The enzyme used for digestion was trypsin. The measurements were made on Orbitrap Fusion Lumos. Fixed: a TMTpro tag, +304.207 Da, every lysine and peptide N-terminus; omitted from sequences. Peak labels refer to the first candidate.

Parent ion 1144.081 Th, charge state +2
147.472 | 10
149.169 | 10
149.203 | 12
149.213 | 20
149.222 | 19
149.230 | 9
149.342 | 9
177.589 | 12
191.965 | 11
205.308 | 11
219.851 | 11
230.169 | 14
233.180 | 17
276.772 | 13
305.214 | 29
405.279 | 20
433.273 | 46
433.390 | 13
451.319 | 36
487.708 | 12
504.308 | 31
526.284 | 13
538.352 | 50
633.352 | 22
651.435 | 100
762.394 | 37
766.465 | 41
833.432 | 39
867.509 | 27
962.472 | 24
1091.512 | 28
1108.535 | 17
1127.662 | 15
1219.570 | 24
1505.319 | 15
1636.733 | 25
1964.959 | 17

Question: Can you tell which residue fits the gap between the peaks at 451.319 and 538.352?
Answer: Observed difference: 87.033. Matching residue: serine (S). Residue mass: 87.032.

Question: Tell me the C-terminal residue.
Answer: It is lysine (K).

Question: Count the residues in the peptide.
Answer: Peptide length = 15 residues.

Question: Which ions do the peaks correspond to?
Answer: {"651.435": "y3", "538.352": "y2", "433.273": "b1", "766.465": "y4", "833.432": "b5", "762.394": "b4", "451.319": "y1", "504.308": "b2", "305.214": "whole tag", "1091.512": "b7", "867.509": "y5", "1636.733": "b12", "962.472": "b6", "1219.570": "b8", "633.352": "b3", "405.279": "a1", "526.284": "y7-NH3++"}

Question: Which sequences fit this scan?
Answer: QAEEAEEQSNTN[+0.9840]LSK
P(correct): 0.99

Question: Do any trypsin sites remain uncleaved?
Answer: No missed sites.